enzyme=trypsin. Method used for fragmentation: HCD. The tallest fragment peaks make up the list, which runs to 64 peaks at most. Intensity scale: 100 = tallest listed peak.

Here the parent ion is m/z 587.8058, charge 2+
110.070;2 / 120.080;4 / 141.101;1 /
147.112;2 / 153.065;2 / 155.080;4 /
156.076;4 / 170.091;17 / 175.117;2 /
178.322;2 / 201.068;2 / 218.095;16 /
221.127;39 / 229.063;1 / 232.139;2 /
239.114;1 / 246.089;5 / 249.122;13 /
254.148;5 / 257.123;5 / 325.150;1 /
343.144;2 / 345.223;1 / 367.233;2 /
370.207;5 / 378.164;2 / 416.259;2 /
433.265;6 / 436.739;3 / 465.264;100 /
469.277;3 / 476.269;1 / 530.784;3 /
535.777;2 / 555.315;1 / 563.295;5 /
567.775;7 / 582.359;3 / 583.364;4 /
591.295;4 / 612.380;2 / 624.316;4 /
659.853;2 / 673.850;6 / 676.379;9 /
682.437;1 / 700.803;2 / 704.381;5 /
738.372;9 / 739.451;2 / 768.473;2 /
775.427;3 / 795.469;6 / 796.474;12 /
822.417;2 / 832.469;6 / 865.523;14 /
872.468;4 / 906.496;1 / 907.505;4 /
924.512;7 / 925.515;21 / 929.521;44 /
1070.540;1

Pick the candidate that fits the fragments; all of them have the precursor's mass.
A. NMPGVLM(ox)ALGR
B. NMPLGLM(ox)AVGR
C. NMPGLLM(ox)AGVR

A, sequence NMPGVLM(ox)ALGR. Matched b and y ion counts: 12 for A, 8 for B and 7 for C.

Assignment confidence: 0.99
Peak labels:
155.080  PG internal
175.117  y1
218.095  a2
229.063  b2-NH3
232.139  y2
246.089  b2
254.148  PGV internal
343.144  b3
345.223  y3
367.233  PGVL internal
416.259  y4
433.265  y9-CH4SO 2+
465.264  y9 2+
530.784  y10 2+
563.295  y5
612.380  y6-CH4SO
676.379  y6
768.473  y8-CH4SO
832.469  y8
865.523  y9-CH4SO
929.521  y9